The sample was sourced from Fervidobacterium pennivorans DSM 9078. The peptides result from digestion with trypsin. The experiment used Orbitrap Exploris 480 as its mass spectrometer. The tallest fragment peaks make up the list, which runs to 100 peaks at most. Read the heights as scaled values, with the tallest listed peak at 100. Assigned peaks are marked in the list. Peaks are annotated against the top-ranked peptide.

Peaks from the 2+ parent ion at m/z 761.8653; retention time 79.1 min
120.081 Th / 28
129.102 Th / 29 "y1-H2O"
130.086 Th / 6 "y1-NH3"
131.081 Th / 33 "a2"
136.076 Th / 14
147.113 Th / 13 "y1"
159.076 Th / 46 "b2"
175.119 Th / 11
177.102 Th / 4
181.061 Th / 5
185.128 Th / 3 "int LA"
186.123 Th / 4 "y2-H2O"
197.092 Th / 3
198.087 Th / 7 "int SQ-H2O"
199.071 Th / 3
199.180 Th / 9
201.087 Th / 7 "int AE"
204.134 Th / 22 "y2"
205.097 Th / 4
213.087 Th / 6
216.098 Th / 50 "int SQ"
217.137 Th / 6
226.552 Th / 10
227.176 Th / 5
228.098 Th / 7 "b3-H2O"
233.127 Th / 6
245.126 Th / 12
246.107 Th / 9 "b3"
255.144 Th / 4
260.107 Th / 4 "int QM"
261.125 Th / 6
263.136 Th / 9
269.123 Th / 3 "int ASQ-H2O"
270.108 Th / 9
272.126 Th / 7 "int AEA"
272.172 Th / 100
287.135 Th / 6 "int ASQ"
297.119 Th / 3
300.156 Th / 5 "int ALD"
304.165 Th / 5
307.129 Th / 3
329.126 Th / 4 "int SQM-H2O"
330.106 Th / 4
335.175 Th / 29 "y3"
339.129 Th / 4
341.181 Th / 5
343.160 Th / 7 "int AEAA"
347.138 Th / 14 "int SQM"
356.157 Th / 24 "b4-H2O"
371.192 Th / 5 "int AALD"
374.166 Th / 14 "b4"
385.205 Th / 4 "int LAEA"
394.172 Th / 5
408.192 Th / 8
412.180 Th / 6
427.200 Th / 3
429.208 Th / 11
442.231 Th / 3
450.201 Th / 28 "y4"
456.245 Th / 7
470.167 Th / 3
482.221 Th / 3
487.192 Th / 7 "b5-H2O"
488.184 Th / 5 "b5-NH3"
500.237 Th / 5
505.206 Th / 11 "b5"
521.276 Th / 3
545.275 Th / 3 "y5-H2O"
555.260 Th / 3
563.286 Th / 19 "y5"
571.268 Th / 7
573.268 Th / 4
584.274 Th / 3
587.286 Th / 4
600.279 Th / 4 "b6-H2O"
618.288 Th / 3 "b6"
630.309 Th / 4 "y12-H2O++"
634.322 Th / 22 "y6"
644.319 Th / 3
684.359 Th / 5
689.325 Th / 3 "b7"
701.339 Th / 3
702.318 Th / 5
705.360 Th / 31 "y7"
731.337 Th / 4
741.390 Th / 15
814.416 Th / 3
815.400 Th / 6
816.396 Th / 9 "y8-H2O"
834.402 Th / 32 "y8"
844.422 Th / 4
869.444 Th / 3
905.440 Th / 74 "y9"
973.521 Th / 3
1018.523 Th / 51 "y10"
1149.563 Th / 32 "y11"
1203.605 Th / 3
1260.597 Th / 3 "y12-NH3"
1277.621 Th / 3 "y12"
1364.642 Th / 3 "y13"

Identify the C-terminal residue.
K = lysine.

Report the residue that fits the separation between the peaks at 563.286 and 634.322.
The gap equals 71.036 and corresponds to alanine (A), which has a residue mass of 71.037.

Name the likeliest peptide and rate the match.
{"SASQMLAEAALDMGK": "99%"}